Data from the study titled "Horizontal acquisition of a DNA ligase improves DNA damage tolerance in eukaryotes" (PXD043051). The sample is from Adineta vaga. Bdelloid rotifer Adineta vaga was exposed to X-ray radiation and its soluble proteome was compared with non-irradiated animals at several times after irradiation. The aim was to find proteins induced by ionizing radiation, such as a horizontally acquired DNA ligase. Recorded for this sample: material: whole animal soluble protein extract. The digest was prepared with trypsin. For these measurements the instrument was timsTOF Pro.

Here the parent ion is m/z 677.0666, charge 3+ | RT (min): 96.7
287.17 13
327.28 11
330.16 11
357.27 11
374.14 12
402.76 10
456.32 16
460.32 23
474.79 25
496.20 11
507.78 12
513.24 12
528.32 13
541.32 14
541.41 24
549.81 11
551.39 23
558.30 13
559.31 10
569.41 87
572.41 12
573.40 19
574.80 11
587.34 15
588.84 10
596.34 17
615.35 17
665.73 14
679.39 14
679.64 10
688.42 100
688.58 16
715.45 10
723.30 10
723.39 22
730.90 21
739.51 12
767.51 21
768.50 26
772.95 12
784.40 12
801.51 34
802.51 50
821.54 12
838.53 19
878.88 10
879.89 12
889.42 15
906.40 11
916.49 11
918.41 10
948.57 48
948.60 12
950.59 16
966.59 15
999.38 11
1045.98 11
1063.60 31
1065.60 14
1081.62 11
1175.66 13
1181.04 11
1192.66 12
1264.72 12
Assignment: K[Methyl]IVTIPTAQDFIDIILSK
Estimated confidence: probable
Calculated monoisotopic mass: 2028.1871 Da
Share of listed intensity explained: 52%
Bonds covered: 10 of 17
Neutral mass: 2028.178 Da
Interpreted peaks:
  327.28 a3
  456.32 b4
  460.32 y4
  474.79 y8 2+
  541.32 b10 2+
  541.41 a5
  551.39 b5-H2O
  569.41 b5
  573.40 y5
  587.34 y10-H2O 2+
  596.34 y10 2+
  688.42 y6
  730.90 y13 2+
  739.51 a7
  767.51 b7
  801.51 y7
  838.53 b8
  948.57 y8
  948.60 b9-H2O
  966.59 b9
  1063.60 y9
  1081.62 b10